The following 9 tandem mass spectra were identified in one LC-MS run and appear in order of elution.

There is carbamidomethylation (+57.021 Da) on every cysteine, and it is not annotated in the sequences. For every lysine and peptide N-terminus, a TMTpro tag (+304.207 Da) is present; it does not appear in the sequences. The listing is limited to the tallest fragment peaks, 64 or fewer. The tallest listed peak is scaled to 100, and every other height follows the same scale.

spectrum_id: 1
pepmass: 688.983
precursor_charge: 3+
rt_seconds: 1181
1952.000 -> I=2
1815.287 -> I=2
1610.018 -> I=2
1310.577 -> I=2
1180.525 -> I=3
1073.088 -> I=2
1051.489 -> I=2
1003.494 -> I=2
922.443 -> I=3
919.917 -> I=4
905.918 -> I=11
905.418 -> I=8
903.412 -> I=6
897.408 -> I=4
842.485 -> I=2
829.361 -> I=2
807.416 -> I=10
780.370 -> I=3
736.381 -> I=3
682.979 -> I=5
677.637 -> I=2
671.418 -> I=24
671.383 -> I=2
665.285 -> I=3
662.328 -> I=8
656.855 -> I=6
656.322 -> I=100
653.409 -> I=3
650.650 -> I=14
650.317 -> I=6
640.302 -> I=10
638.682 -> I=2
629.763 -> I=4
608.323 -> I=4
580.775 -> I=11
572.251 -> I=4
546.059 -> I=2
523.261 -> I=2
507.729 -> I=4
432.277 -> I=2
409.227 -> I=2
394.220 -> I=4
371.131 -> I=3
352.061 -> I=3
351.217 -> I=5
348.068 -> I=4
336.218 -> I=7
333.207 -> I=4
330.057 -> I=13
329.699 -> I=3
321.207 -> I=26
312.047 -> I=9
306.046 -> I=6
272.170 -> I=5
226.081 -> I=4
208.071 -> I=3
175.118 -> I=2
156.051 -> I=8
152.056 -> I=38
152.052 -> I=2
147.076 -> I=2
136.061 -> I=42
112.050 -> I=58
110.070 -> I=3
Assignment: GRAS(+79.97)EEEDAQAQHPR
Probability: 90%
Bonds covered: 9 of 14
Peak labels: prec-H3PO4 3+ at 656.322, b8-H3PO4 2+ at 580.775, y7 at 807.416, y8-NH3 at 905.418, prec-H2O 3+ at 682.979, y2 at 272.170, b6 2+ at 507.729, b8 2+ at 629.763, b5-H3PO4 2+ at 394.220, y5 at 608.323, b7 2+ at 572.251, y10 at 1180.525, b4-H3PO4 2+ at 329.699, y8 at 922.443, b9 2+ at 665.285, y6 at 736.381, imm H at 110.070, y3 at 409.227, y1 at 175.118, b7-H3PO4 2+ at 523.261, y9 at 1051.489

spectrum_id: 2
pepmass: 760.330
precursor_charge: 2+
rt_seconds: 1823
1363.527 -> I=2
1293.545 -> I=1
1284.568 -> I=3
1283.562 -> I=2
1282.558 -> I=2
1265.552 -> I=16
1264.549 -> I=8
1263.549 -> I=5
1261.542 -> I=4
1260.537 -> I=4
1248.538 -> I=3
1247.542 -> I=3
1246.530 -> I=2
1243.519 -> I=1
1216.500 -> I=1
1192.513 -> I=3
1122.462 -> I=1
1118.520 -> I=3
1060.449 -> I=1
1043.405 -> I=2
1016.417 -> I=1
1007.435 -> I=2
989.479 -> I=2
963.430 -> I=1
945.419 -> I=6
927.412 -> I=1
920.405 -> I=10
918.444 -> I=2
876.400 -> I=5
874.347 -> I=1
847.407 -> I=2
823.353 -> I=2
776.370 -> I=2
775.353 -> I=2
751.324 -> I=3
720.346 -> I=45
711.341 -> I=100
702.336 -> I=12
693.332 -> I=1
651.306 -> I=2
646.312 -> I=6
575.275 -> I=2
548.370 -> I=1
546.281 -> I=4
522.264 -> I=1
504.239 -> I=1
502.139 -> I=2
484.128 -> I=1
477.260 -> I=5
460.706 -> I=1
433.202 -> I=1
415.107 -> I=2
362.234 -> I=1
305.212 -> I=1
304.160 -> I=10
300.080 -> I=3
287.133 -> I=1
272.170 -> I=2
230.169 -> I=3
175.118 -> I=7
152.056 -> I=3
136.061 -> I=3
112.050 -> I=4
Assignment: GDS(+79.97)TEAAAEER
Probability: 99%
Bonds covered: 10 of 10
Peak labels: prec-H3PO4 2+ at 711.341, y2 at 304.160, y1 at 175.118, y9-H3PO4 at 945.419, y6 at 646.312, y8 at 876.400, b2 at 477.260, b3-H3PO4 at 546.281, prec-H2O 2+ at 751.324, b9-H3PO4 at 1118.520, b5-H3PO4 at 776.370, y9 at 1043.405, y5 at 575.275, y7 at 775.353, b6-H3PO4 at 847.407, b7-H3PO4 at 918.444, b8-H3PO4 at 989.479, y4 at 504.239, b5 at 874.347, b7 at 1016.417, intact tag at 305.212, y10-H3PO4 at 1060.449, b9 at 1216.500, y2-NH3 at 287.133, y3 at 433.202, b1 at 362.234

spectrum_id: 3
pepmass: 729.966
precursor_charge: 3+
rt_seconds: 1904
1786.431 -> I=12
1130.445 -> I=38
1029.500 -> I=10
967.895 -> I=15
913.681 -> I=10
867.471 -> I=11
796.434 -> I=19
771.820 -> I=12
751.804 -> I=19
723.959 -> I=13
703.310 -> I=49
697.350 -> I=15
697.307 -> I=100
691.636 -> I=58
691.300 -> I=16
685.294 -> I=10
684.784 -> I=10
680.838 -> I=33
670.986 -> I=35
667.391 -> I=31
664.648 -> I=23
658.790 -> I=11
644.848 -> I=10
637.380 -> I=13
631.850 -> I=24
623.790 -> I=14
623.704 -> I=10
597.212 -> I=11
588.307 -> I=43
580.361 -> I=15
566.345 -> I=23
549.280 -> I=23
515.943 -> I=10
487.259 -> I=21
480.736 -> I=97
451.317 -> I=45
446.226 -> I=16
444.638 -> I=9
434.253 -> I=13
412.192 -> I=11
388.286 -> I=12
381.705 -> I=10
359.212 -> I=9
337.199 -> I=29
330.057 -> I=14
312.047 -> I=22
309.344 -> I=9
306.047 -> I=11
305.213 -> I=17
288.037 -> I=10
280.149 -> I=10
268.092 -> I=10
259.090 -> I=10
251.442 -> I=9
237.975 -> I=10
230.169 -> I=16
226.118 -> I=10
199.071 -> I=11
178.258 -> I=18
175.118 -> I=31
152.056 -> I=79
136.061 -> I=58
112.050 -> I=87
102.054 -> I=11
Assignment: EDGRES(+79.97)PSY(+79.97)DTPSQR
Probability: 85%
Also possible: EDGRES(+79.97)PS(+79.97)YDTPSQR (prob. 10%)
Positional isomers that this scan does not fully resolve.
Bonds covered: 8 of 14
Peak labels, taking the likeliest candidate: prec-H3PO4 3+ at 697.307, b6-H3PO4 2+ at 480.736, y5 at 588.307, y9 at 1130.445, y1 at 175.118, b2 at 549.280, y4 at 487.259, b10-H3PO4 2+ at 751.804, intact tag at 305.213, b5 2+ at 446.226, prec-H2O 3+ at 723.959, b1 at 434.253, imm E at 102.054, b4 2+ at 381.705

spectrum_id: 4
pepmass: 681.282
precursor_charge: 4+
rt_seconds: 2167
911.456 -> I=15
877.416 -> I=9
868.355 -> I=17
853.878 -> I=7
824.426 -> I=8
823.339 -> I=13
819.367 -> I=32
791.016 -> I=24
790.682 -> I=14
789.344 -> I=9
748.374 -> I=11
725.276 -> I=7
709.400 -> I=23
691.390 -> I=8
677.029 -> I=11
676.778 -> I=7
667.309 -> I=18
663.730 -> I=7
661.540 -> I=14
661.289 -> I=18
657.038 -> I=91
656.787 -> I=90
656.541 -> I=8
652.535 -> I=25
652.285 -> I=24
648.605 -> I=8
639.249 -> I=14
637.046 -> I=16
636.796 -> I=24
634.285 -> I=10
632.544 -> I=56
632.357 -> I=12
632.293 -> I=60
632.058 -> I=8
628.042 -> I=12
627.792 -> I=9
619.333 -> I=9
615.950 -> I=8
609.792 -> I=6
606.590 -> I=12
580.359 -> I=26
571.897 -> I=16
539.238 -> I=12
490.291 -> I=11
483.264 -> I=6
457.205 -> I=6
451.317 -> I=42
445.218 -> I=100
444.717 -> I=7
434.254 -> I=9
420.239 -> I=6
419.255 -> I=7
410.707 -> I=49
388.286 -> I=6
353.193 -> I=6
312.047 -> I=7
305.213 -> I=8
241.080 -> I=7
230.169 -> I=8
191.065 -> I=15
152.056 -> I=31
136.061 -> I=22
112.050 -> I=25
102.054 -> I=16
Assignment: DREDS(+79.97)PERCS(+79.97)DSDEEK
Probability: 85%
Also possible: DREDS(+79.97)PERCSDS(+79.97)DEEK (prob. 15%)
Positional isomers that this scan does not fully resolve.
Bonds covered: 10 of 15
Peak labels, taking the likeliest candidate: b5-H3PO4 2+ at 445.218, prec-H3PO4 4+ isotope at 657.038, prec-H3PO4 4+ at 656.787, b4 2+ at 410.707, y1 at 451.317, y11-H3PO4 2+ at 819.367, y2 at 580.359, y3 at 709.400, y11 2+ at 868.355, imm E at 102.054, y5 at 911.456, prec-NH3 4+ at 677.029, intact tag at 305.213, y4 at 824.426, y3-H2O at 691.390, prec-H2O 4+ at 676.778, b3 2+ at 353.193, b1 at 420.239, b8 3+ at 457.205

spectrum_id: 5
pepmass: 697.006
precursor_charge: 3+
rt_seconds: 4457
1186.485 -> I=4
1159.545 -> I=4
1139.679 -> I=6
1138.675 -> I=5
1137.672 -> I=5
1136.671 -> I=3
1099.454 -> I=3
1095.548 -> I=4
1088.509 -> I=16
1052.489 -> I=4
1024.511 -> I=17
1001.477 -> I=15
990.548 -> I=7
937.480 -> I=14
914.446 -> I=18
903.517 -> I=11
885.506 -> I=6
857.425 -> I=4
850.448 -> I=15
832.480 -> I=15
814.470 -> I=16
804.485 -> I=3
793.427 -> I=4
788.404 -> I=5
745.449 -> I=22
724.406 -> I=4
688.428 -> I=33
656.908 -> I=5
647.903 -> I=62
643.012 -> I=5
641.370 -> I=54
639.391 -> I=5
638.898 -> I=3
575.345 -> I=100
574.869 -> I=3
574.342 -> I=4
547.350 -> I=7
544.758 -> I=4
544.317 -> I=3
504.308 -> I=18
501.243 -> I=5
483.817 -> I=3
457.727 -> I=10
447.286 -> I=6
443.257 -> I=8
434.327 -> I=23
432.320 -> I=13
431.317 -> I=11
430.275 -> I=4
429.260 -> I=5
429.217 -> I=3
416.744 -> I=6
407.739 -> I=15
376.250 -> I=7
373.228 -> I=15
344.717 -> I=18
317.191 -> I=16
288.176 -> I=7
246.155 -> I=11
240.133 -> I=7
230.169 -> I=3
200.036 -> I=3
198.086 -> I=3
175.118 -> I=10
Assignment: AAGALGSASSGS(+79.97)M(+15.99)PNLAAR
Probability: 99%
Bonds covered: 16 of 18
Peak labels: b4 at 575.345, y6 at 641.370, b5 at 688.428, b6 at 745.449, y9-H3PO4 at 914.446, b3 at 504.308, y3 at 317.191, y11-H3PO4 at 1088.509, b7-H2O at 814.470, y10-H3PO4 at 1001.477, b7 at 832.480, y2 at 246.155, b8 at 903.517, y9-H3PO4 2+ at 457.727, y1 at 175.118, a4 at 547.350, b9 at 990.548, b1 at 376.250, b2 at 447.286, b8-H2O at 885.506, y7 at 788.404, y10-H3PO4 2+ at 501.243, y8-H3PO4 at 857.425, y11-H3PO4 2+ at 544.758, y11 at 1186.485, y4 at 430.275, y12-H3PO4 at 1159.545, y7-CH4SO at 724.406, y5 at 544.317, y8-H3PO4 2+ at 429.217, a7 at 804.485, y10 at 1099.454

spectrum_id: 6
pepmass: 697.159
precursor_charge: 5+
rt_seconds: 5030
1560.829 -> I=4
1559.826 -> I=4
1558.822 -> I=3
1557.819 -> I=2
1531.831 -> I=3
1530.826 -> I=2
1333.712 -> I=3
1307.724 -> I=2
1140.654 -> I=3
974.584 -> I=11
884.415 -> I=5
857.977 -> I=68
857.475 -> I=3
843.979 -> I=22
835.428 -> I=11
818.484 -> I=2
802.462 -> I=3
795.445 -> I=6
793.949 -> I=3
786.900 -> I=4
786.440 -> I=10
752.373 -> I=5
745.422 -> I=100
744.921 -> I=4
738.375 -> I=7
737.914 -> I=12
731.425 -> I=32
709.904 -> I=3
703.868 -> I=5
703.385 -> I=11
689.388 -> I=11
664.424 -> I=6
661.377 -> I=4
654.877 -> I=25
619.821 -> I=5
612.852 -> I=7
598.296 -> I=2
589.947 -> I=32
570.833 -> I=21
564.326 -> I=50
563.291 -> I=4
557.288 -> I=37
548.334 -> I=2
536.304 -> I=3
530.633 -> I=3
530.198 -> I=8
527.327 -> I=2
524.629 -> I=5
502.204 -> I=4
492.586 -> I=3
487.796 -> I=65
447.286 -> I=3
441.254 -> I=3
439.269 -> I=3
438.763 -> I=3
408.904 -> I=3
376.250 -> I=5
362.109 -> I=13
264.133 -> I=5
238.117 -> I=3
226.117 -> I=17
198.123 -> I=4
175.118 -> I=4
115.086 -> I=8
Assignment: AATATRPPGPPPAPQPPS(+79.97)PAPS(+79.97)PPPRPALAR
Probability: 99%
Bonds covered: 17 of 30
Peak labels: b13 2+ at 745.422, b15 2+ at 857.977, y9 2+ at 487.796, b9 2+ at 564.326, y16 3+ at 589.947, y13-H3PO4 2+ at 654.877, y11-H3PO4 2+ at 570.833, internal PQ at 226.117, internal PPS(+79.97) at 362.109, y9 at 974.584, y16-H3PO4 2+ at 835.428, internal PPS(+79.97)PA at 530.198, b10 2+ at 612.852, y14-H3PO4 2+ at 738.375, y16 2+ at 884.415, b1 at 376.250, y13 2+ at 703.868, y11 2+ at 619.821, y15-H3PO4 2+ at 786.900, y1 at 175.118, b11 2+ at 661.377, internal PQ-CO at 198.123, b2 at 447.286, y8 2+ at 439.269, b6 2+ at 438.763, b14 2+ at 793.949, y11-H3PO4 at 1140.654, b12 2+ at 709.904, y5 at 527.327, b3 at 548.334

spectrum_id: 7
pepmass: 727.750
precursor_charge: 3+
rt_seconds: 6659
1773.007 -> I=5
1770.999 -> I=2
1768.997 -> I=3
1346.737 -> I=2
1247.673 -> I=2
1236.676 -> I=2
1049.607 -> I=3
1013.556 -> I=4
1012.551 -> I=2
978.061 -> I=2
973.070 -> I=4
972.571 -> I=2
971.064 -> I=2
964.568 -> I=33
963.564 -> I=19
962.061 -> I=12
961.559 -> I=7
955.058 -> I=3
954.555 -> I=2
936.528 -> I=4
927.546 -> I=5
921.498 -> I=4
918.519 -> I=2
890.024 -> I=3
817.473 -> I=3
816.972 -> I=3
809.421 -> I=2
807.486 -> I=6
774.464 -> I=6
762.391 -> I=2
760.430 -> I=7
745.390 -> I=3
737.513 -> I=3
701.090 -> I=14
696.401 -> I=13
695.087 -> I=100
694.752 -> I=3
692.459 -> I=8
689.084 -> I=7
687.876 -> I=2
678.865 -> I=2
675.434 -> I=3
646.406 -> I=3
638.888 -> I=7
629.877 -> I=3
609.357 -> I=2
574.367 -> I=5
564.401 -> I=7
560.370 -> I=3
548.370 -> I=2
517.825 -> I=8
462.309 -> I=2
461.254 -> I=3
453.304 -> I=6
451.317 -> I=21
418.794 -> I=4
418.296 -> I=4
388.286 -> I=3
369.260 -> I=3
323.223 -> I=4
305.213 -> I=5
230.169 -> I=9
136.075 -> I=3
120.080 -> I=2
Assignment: KVS(+79.97)EIEDQLK
Probability: 98%
Bonds covered: 8 of 9
Peak labels: prec-H3PO4 3+ at 695.087, y1 at 451.317, b7-H3PO4 2+ at 696.401, y3 at 692.459, b4-H3PO4 2+ at 517.825, y2 at 564.401, b8-H3PO4 2+ at 760.430, b6-H3PO4 2+ at 638.888, b3-H3PO4 2+ at 453.304, y4 at 807.486, intact tag at 305.213, b5-H3PO4 2+ at 574.367, y5 at 936.528, b2 2+ at 418.794, y3-NH3 at 675.434, b9-H3PO4 2+ isotope at 817.473, b7 2+ at 745.390, b1 at 737.513, y6 at 1049.607, b1 2+ at 369.260, b9-H3PO4 2+ at 816.972, b6-H2O 2+ at 678.865, b6 2+ at 687.876, y8-H3PO4 at 1247.673, y9-H3PO4 at 1346.737, b8 2+ at 809.421, y5-H2O at 918.519

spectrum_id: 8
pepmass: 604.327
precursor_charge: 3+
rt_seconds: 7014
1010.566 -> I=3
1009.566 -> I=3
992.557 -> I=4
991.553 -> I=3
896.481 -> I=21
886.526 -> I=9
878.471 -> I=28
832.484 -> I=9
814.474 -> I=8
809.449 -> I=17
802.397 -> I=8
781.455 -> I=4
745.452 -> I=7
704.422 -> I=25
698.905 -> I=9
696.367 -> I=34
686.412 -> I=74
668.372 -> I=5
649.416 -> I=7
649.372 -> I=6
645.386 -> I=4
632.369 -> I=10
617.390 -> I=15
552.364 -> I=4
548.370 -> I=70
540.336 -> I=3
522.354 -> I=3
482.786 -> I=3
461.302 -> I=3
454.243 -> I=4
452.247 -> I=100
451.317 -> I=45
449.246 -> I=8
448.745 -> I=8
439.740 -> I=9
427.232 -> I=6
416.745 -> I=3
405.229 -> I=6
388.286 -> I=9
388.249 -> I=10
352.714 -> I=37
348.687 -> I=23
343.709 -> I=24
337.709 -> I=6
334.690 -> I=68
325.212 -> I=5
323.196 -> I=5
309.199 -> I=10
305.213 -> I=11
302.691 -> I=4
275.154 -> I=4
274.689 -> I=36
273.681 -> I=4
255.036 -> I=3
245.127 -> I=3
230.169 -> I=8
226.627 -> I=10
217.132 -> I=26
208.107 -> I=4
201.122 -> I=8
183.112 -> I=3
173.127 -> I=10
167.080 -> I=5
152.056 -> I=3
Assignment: M(+15.99)PFLSISS(+79.97)PK
Probability: 99%
Bonds covered: 7 of 9
Peak labels: b1 at 452.247, y2 at 548.370, y1 at 451.317, y4-H3PO4 2+ at 352.714, y2 2+ at 274.689, b3 at 696.367, b5-H2O at 878.471, internal PF-CO at 217.132, y4-H3PO4 at 704.422, b5 at 896.481, b4 at 809.449, y3-H3PO4 at 617.390, intact tag at 305.213, y3-H3PO4 2+ at 309.199, internal LS-CO at 173.127, b3-CH4SO at 632.369, b5-CH4SO at 832.484, y4 at 802.397, internal LS at 201.122, b4-CH4SO at 745.452, a3 at 668.372, a4 at 781.455, b6 isotope at 1010.566, internal SS(+79.97) at 255.036, b6-H2O at 991.553, internal LS-H2O at 183.112, internal PF at 245.127, b6 at 1009.566

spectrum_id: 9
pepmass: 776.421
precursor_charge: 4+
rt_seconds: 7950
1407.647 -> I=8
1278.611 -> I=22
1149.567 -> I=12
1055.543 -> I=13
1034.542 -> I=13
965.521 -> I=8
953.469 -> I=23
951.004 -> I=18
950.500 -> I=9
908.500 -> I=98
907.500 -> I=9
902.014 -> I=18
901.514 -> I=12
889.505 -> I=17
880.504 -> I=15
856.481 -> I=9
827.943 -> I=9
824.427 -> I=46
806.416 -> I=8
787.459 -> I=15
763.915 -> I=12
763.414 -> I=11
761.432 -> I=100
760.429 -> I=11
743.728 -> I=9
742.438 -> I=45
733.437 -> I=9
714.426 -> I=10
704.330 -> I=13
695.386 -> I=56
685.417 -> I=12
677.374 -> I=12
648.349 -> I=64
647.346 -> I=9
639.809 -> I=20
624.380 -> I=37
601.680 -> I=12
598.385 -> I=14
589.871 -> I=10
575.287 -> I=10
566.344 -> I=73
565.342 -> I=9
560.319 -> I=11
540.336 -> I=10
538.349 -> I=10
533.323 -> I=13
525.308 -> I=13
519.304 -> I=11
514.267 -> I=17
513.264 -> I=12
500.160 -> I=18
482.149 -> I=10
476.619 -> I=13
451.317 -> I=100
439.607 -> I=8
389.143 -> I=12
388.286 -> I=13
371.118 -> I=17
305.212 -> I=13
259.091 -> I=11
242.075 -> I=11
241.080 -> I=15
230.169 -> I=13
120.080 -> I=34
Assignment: KLGGDVS(+79.97)PTQIDVSQFGSFK
Probability: 99%
Bonds covered: 8 of 19
Peak labels: y1 at 451.317, y4 at 742.438, b7-H3PO4 2+ at 624.380, imm F at 120.080, b12-H3PO4 2+ isotope at 902.014, b12 2+ isotope at 951.004, y5 at 889.505, b10-H3PO4 2+ at 787.459, y2 at 598.385, b14-H2O 2+ at 1034.542, intact tag at 305.212, b12-H3PO4 2+ at 901.514, b9-H2O 2+ isotope at 763.915, y3 at 685.417, b9-H2O 2+ at 763.414, b6 2+ at 589.871, b5 2+ at 540.336, b12 2+ at 950.500

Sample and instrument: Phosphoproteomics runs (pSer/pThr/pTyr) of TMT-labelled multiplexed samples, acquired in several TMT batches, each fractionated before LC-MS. TMT-labelled peptides enriched for phosphopeptides (pS/pT/pY), fractionated, analysed by LC-MS with a 180 min gradient. Conditions of this sample: fraction: 1. Digest: trypsin. Fragmentation was carried out by HCD.